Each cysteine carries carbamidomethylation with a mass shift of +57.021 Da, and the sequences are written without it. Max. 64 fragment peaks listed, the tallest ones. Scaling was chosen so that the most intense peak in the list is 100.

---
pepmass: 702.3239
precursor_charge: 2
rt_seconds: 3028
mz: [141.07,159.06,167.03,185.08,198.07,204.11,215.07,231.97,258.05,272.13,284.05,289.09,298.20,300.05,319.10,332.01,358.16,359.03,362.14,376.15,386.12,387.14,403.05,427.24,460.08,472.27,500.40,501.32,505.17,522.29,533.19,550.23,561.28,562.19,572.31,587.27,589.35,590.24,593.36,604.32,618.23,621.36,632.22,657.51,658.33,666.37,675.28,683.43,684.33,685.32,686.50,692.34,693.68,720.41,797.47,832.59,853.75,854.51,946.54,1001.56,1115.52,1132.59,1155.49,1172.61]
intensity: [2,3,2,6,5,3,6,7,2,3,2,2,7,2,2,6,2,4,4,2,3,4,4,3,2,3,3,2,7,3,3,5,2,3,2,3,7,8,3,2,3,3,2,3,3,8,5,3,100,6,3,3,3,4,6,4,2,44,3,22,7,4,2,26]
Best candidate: ACGNFGIPCELR(+10) (high, 99%)
Elemental formula: C52[13C]6H92N14[15N]4O18S2
Precursor mass error: -2.0 ppm
Matched intensity: 66%
Backbone bonds with an ion: 10 of 11
Organism: Homo sapiens
Precursor neutral mass: 1402.633 Da
Order not fixed by the main ion series: A1-C2
Peak assignments:
185.08 y1
298.20 y2
427.24 y3
587.27 y4
684.33 y5
797.47 y6
854.51 y7
1001.56 y8
1115.52 y9
1172.61 y10
289.09 b3
550.23 b5
720.41 b7
666.37 y5-18
386.12 b4-17
533.19 b5-17
590.24 b6-17
204.11 a2
522.29 a5
692.34 a7
685.32 y5 iso1

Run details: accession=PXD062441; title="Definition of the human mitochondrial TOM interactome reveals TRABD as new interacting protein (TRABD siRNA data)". The sample was taken from Homo sapiens. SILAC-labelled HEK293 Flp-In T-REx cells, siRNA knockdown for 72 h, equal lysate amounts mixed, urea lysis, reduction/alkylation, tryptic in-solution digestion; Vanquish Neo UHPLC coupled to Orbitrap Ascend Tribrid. Sample details: strain: HEK293 Flp-In T-REx; material: whole cell lysate; medium: SILAC DMEM high glucose with 10% dialyzed FBS; time: 72 h after siRNA transfection; silac mix: TRABD siRNA versus non-targeting siRNA. Digest: trypsin. Acquisition: HCD on Orbitrap Ascend. Expect fragment mass errors of up to 0.5 m/z.